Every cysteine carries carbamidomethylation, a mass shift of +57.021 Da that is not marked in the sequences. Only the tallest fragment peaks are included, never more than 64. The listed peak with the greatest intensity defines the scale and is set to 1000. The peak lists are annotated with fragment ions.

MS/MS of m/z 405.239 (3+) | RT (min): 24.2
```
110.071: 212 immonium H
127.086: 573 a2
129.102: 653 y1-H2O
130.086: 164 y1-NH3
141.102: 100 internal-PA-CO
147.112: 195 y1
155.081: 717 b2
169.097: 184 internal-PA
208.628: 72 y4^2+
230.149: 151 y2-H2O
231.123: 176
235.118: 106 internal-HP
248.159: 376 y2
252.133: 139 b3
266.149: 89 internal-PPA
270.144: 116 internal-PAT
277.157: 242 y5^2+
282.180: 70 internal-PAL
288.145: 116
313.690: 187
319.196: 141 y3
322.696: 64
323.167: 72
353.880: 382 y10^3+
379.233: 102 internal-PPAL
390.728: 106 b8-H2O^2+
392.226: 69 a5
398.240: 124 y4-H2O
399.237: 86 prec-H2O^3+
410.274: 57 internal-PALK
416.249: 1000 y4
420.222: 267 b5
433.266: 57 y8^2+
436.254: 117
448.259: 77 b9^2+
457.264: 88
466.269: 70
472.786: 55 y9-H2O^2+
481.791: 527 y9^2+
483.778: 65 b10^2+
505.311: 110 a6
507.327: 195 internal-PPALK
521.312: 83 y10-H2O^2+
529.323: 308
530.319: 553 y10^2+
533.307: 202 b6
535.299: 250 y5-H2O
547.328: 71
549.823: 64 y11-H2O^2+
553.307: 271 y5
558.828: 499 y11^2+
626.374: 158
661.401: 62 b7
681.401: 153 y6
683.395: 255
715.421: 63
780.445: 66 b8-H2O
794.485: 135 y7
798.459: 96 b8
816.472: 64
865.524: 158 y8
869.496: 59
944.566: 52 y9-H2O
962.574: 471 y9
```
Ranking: {"PGPPALKHPATK": 0.99}
Elemental formula: C56H92N16O14 | Monoisotopic mass: 1212.6979 Da | Bonds covered: 11 of 11 | Precursor neutral mass: 1212.695 Da

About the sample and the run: Source species: Homo sapiens. Peptide fragmentation: HCD.